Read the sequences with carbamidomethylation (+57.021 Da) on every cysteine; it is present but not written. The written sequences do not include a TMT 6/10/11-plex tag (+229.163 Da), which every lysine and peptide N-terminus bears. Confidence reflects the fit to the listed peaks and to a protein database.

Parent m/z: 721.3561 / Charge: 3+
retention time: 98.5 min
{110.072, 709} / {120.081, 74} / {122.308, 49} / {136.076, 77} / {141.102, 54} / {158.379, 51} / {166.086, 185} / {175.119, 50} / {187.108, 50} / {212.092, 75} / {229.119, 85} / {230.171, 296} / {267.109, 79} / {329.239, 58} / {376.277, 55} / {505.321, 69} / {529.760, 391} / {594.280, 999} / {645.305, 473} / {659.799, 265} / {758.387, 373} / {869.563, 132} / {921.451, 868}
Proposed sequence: EGNDLYHEMIESGVINL
Confidence: 0.90
Error: -4.6 ppm | Explained intensity: 84% | Bond coverage: 6 of 16 | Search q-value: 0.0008 | Peptide ends: one end was not made by the enzyme | Stretches of unproven order: E1-D4, I10-L17
Fragment ions: 594.280 (b8++); 921.451 (b6); 110.072 (immonium H); 645.305 (b4); 529.760 (b7++); 758.387 (b5); 230.171 (intact tag); 659.799 (b9++); 229.119 (y2-NH3); 267.109 (int(HE)); 136.076 (immonium Y)

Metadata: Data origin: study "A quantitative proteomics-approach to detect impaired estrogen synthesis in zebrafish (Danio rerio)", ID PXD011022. Taxonomy: Danio rerio. The sample: material: liver; time: 21 days exposure. Proteins were subjected to digestion with trypsin. Instrument of acquisition: Q Exactive.